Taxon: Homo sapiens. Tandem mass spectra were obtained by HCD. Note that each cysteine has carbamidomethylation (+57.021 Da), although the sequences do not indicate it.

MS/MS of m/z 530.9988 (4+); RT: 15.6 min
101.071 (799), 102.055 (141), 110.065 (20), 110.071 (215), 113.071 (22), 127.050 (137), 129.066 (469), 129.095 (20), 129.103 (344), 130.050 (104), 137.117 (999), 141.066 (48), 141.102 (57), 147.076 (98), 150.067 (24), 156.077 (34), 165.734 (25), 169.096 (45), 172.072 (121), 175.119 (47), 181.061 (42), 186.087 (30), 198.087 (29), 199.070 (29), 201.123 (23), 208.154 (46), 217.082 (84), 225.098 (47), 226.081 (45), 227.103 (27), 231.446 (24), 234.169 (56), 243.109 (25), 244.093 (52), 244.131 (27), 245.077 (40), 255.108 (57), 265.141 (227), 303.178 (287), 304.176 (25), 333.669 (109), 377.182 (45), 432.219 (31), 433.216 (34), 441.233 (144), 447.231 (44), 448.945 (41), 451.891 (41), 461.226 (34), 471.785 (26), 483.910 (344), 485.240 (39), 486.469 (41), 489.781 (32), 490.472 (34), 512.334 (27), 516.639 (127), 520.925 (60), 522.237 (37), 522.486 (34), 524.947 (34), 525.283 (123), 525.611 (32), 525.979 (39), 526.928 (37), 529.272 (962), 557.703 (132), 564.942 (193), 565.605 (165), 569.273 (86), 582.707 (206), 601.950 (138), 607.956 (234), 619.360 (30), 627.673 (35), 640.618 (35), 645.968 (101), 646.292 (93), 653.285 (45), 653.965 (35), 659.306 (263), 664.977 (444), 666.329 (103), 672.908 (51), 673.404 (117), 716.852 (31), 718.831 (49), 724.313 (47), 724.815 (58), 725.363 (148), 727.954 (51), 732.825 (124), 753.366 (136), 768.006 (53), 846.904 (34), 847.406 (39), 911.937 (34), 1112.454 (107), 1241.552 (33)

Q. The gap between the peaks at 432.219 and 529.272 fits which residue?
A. The separation is 97.053, consistent with proline (P) at residue mass 97.053.

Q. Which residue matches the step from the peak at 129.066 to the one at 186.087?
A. The interval measures 57.021 and matches glycine (G), residue mass 57.021.

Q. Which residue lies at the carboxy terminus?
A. Arginine, i.e. R.

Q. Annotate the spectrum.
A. 175.12 [y1 +R], 303.18 [y2 +Q], 432.22 [y3 +E], 529.27 [y4 +P], 265.14 [y4(2+)], 666.33 [y5 +H], 333.67 [y5(2+)], 753.37 [y6 +S], 377.18 [y6(2+)], 441.23 [y7(2+) +K], 725.36 [y12(2+)], 483.91 [y12(3+)], 526.93 [y13(3+) +E], 846.90 [y14(2+) +N], 564.94 [y14(3+)], 607.96 [y15(3+) +E], 645.97 [y16(3+) +N], 664.98 [y17(3+) +G], 129.07 [b2 +GA], 186.09 [b3 +G], 716.85 [y12-17(2+)], 101.07 [a2], 172.07 [GN internal], 225.10 [SH internal], 226.08 [NE-18 internal], 227.10 [EP internal], 243.11 [AGN internal], 244.09 [NE internal], 244.13 [DK internal], 102.06 [immonium E], 110.07 [immonium H], 847.41 [y14(2+) 13C]

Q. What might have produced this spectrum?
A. GAGNENEPREADKSHPEQR
Reliability: 0.99

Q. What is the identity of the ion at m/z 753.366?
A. m/z 753.366 is assigned as y6, that is, the last 6 residues (SHPEQR), charge 1+.

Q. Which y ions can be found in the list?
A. y1, y2, y3, y4, y5, y6, y7, y12, y13, y14, y15, y16 and y17.

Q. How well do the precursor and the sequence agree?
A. The calculated m/z comes out at 530.9981, for an error of +1.4 ppm.